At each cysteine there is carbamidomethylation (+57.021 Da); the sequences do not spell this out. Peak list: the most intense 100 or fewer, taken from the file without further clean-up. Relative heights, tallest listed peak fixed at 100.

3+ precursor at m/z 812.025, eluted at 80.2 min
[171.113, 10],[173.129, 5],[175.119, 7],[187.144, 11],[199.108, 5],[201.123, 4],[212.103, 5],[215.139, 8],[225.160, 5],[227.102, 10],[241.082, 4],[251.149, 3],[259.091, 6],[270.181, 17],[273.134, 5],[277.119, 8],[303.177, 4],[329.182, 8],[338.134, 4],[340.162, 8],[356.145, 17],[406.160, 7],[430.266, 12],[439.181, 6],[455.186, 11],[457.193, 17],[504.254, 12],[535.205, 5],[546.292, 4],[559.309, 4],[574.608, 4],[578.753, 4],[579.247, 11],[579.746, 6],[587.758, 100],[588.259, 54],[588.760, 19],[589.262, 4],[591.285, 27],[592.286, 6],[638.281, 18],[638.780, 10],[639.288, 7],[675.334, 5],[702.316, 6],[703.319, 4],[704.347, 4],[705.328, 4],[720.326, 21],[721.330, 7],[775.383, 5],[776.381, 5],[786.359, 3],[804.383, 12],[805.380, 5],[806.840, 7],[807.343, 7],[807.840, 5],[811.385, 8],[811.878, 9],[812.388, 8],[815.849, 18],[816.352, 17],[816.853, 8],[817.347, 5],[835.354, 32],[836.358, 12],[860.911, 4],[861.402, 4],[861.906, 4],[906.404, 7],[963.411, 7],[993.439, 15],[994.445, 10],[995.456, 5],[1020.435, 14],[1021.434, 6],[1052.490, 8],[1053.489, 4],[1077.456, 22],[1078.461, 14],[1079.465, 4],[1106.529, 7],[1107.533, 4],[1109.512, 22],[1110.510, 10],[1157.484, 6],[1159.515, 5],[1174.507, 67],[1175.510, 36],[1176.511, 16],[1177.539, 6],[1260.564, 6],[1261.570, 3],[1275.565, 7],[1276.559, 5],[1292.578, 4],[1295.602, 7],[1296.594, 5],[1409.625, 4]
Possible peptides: {"GLVFEEEPEETPGGQDESSNQR": "99%"}
Molecular formula: C100H152N28O43
Explained intensity: 76%
Protein's organism: Homo sapiens
Order not shown by the fragments: G1-L2, F4-E5, P8-E10, S19-N20
Annotated peaks: y11 2+ 587.758 | y11 1174.507 | y11 2+ isotope 588.259 | y11 isotope 1175.510 | y7 835.354 | y5 591.285 | y10 1077.456 | y6 720.326 | y11 2+ 2nd isotope 588.760 | y12 2+ 638.281 | y15 2+ 815.849 | int PEET 457.193 | b3 270.181 | y15 2+ isotope 816.352 | int EEP 356.145 | y11 2nd isotope 1176.511 | y10 isotope 1078.461 | y9 1020.435 | y7 isotope 836.358 | y4 504.254 | b7 804.383 | int PGGQD 455.186 | y11-NH3 2+ 579.247 | y12 2+ isotope 638.780 | int EP 227.102 | b2 171.113 | int PGGQ 340.162 | y15 2+ 2nd isotope 816.853 | int FE 277.119 | y6 isotope 721.330 | y12 1275.565 | y15-H2O 2+ isotope 807.343 | y8 963.411 | y1 175.119 | int FEE 406.160 | y15-H2O 2+ 806.840 | y9 isotope 1021.434 | y5 isotope 592.286 | int EE 259.091 | y11-NH3 2+ isotope 579.746 | b11 1260.564 | y6-H2O 702.316 | y11-NH3 1157.484 | b6 675.334 | b10 1159.515 | int FEEE 535.205 | y12 isotope 1276.559 | int TP 199.108 | int PGG 212.103 | b7 isotope 805.380 | y15-H2O 2+ 2nd isotope 807.840 | a7 776.381 | int EE-H2O 241.082 | y11-H2O 2+ 578.753 | b5 546.292 | int EEP-H2O 338.134 | y2 303.177 | y6-H2O isotope 703.319 | y10 2nd isotope 1079.465 | y11 2+ 3rd isotope 589.262 | b7-H2O 786.359 | b11 isotope 1261.570

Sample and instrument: Taxonomy: Homo sapiens. Recorded for this sample: material: peripheral blood mononuclear cell nuclear extract; treatment: none (nuclear proteome); extract: nuclear extract, FASP digest; method: label-free, SAX fractionation; fraction: SAX pH 3. Fragmentation used: HCD.